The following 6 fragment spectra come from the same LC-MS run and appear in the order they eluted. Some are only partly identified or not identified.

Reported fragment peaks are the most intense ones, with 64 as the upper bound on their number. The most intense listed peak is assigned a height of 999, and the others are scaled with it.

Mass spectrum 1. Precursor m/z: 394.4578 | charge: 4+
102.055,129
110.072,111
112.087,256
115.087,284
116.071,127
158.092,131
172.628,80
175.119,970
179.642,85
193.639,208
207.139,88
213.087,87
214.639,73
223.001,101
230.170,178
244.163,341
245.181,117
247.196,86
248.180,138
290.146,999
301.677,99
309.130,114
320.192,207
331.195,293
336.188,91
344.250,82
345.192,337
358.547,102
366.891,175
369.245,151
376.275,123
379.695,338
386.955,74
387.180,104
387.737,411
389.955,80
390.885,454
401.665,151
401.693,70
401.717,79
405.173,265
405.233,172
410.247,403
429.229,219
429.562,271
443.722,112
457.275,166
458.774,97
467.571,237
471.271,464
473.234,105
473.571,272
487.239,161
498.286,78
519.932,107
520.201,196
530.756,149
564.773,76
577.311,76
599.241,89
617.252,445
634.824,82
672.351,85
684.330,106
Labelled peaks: {"290.15": "y2", "175.12": "y1", "471.27": "b6-NH3++", "390.89": "b8+++", "617.25": "y5", "345.19": "b4++", "429.56": "b9+++ isotope", "405.17": "y3", "112.09": "R-NH3 immonium", "467.57": "b10+++", "429.23": "b9+++", "193.64": "b1++", "320.19": "b6+++", "520.20": "y4", "230.17": "intact tag", "487.24": "y8++", "530.76": "y9++", "158.09": "y1-NH3", "102.06": "E immonium", "309.13": "y5++", "443.72": "y7++", "387.18": "y6++", "301.68": "b3++", "336.19": "b4-H2O++", "599.24": "y5-H2O", "213.09": "PD internal", "672.35": "b4-NH3", "634.82": "b9-NH3++", "389.96": "prec-H2O++++", "498.29": "b2-NH3", "577.31": "b8-NH3++"}
Call: (tmt)-RESSLRPDDDR - secure
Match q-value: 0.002
Taxon: Rattus norvegicus

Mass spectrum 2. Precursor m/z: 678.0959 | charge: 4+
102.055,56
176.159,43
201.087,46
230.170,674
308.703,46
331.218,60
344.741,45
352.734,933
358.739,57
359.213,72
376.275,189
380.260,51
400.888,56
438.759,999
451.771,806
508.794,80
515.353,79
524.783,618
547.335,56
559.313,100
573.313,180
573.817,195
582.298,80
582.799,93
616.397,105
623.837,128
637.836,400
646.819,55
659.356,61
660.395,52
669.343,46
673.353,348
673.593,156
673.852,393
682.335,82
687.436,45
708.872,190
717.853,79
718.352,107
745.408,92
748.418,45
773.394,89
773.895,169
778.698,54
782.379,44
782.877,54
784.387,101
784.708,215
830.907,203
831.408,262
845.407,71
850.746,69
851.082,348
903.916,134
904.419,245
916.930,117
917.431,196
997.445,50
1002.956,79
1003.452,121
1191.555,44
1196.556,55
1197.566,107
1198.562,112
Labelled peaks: {"438.76": "y6++", "352.73": "y4++", "451.77": "b4++", "230.17": "intact tag", "524.78": "y8++", "637.84": "b8++", "673.85": "b9++ isotope", "673.35": "b9++", "831.41": "b12++ isotope", "904.42": "y16++ isotope", "830.91": "b12++", "917.43": "b14++ isotope", "573.82": "b7++ isotope", "708.87": "b10++", "376.28": "y1", "573.31": "b7++", "773.90": "b11++ isotope", "673.59": "prec-NH3++++", "903.92": "y16++", "1003.45": "b16++ isotope", "916.93": "b14++", "718.35": "y12++ isotope", "616.40": "y3-NH3", "582.80": "y9++ isotope", "773.39": "b11++", "682.34": "y11++", "582.30": "y9++", "508.79": "b6++", "717.85": "y12++", "1002.96": "b16++", "515.35": "y2-NH3", "359.21": "b1", "331.22": "a1", "358.74": "b2++", "102.06": "E immonium", "646.82": "y10++", "782.88": "y13++ isotope", "308.70": "y3-NH3++", "201.09": "EA internal", "687.44": "y4-NH3", "782.38": "y13++"}
Call: (tmt)-EK(tmt)ADGGEEAAEDGDGDATRK(tmt) selected as M+1 - secure
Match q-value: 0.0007
Taxon: Rattus norvegicus

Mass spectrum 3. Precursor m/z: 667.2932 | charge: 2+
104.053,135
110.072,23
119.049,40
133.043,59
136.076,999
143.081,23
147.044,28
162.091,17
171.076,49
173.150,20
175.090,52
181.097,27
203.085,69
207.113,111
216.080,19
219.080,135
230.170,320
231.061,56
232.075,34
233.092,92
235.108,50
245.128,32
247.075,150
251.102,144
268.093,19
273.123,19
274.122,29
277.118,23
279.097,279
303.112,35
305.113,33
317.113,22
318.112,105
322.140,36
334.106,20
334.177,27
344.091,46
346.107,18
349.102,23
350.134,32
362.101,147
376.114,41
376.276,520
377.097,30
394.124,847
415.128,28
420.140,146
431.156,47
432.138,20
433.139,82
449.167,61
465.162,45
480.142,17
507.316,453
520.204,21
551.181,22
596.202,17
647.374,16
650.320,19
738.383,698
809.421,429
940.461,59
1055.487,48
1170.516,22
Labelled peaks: {"136.08": "Y immonium", "394.12": "b3", "738.38": "y4", "376.28": "y1", "507.32": "y2", "809.42": "y5", "230.17": "intact tag", "279.10": "b2", "247.08": "DM internal", "362.10": "DDM internal", "251.10": "a2", "219.08": "DM-CO internal", "104.05": "M immonium", "318.11": "DMA internal", "433.14": "DDMA internal", "203.09": "MA internal", "940.46": "y6", "133.04": "C(cam) immonium", "231.06": "DD internal", "175.09": "MA-CO internal", "1055.49": "y7", "376.11": "b3-H2O", "303.11": "AAC(cam) internal", "232.08": "AC(cam) internal", "274.12": "MAA internal", "143.08": "AA internal", "1170.52": "y8", "650.32": "y3-NH3", "596.20": "b5"}
Call: YDDMAAC(cam)MK(tmt) - secure
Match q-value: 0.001
Taxon: Rattus norvegicus

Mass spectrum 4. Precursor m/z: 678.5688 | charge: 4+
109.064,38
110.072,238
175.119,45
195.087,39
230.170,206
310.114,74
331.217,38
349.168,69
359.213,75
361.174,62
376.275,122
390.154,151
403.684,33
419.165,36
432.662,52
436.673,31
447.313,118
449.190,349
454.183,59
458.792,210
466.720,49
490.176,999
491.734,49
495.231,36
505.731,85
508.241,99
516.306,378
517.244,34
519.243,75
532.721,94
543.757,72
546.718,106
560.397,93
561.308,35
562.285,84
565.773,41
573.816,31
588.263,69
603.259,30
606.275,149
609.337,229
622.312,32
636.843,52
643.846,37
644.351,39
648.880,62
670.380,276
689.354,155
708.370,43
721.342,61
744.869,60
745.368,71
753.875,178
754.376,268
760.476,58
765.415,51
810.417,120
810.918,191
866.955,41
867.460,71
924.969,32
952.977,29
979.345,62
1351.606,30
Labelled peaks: {"490.18": "b6++", "516.31": "y7++", "754.38": "y11++ isotope", "110.07": "H immonium", "609.34": "y9++", "458.79": "y6++", "230.17": "intact tag", "810.92": "y12++ isotope", "753.88": "y11++", "689.35": "y10++", "376.28": "y1", "810.42": "y12++", "447.31": "y2", "546.72": "b7++", "560.40": "y3", "519.24": "b2", "359.21": "b1", "310.11": "HGD internal", "867.46": "y13++ isotope", "745.37": "y11-H2O++ isotope", "979.35": "b6", "744.87": "y11-H2O++", "760.48": "y5", "432.66": "b5++", "866.96": "y13++", "195.09": "HG internal", "331.22": "a1", "573.82": "y8++", "603.26": "b8++", "952.98": "y15++"}
Call: (tmt)-EC(cam)C(triox)HGDLLEC(cam)ADDRAELAK(tmt) - probable
Taxon: Rattus norvegicus

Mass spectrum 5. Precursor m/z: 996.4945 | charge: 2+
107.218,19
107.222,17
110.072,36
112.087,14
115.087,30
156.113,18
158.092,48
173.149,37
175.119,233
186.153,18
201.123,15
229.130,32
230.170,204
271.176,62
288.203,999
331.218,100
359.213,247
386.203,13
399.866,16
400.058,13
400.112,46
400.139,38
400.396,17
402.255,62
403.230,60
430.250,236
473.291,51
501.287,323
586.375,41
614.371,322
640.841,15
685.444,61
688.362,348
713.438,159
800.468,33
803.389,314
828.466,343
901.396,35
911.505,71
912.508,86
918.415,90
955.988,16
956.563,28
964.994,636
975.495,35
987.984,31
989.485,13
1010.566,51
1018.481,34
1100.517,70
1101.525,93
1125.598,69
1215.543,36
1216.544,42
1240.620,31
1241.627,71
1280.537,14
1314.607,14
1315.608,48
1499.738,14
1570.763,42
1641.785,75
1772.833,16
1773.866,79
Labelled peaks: {"288.20": "y2", "688.36": "y6", "828.47": "b6", "501.29": "b3", "614.37": "b4", "803.39": "y7", "359.21": "b1", "430.25": "b2", "175.12": "y1", "230.17": "intact tag", "713.44": "b5", "331.22": "a1", "1101.53": "y10-CH4SO isotope", "918.42": "y8", "911.51": "b7-CH4SO", "1100.52": "y10-CH4SO", "1125.60": "b9-CH4SO", "402.26": "a2", "271.18": "y2-NH3", "685.44": "a5", "403.23": "y3", "473.29": "a3", "1010.57": "b8-CH4SO", "158.09": "y1-NH3", "1216.54": "y11-CH4SO isotope", "586.38": "a4", "1215.54": "y11-CH4SO", "975.50": "b7", "901.40": "y8-NH3", "800.47": "a6", "1240.62": "b10-CH4SO", "987.98": "prec-NH3++", "112.09": "R-NH3 immonium", "386.20": "y3-NH3"}
Call: (tmt)-EAALVDM(ox)VN(deam)DGVEDLR - secure
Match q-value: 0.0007

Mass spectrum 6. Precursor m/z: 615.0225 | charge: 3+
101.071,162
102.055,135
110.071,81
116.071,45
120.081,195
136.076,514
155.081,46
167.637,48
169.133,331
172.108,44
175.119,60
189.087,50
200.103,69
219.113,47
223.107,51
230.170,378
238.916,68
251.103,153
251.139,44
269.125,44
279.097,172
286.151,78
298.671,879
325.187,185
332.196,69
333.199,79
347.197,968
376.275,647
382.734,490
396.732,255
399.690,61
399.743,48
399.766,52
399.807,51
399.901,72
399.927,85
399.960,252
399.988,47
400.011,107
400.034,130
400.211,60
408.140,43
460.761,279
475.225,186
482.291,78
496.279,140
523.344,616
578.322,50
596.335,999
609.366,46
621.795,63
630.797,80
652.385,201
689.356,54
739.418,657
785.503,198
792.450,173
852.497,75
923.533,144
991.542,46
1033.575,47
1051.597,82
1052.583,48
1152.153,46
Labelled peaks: {"596.34": "b3", "347.20": "b4++", "298.67": "b3++", "739.42": "y4", "376.28": "y1", "523.34": "y2", "230.17": "intact tag", "460.76": "b6++", "396.73": "b5++", "652.39": "y3", "120.08": "F immonium", "325.19": "PVQ internal", "792.45": "b5", "101.07": "Q immonium", "923.53": "y6", "496.28": "b7++", "102.06": "E immonium", "1051.60": "y7", "110.07": "H immonium", "482.29": "b2", "852.50": "y5", "200.10": "QA internal", "578.32": "b3-H2O", "991.54": "b7", "172.11": "QA-CO internal"}
Call: (tmt)-H(ox)VNPVQALSEFK(tmt) - favoured

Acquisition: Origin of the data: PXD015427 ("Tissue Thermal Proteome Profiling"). Sampled organism(s): Rattus norvegicus. Thermal proteome profiling is applied to tissues from animals dosed with the histone deacetylase inhibitor panobinostat, and to whole blood, to map proteome-wide thermal stability and organ-specific target and off-target engagement. Samples heated across a temperature range are multiplexed with TMT10 labels, so each run holds several temperature points. Proteolysis: trypsin. Spectra were acquired by HCD fragmentation; the instrument was Q Exactive.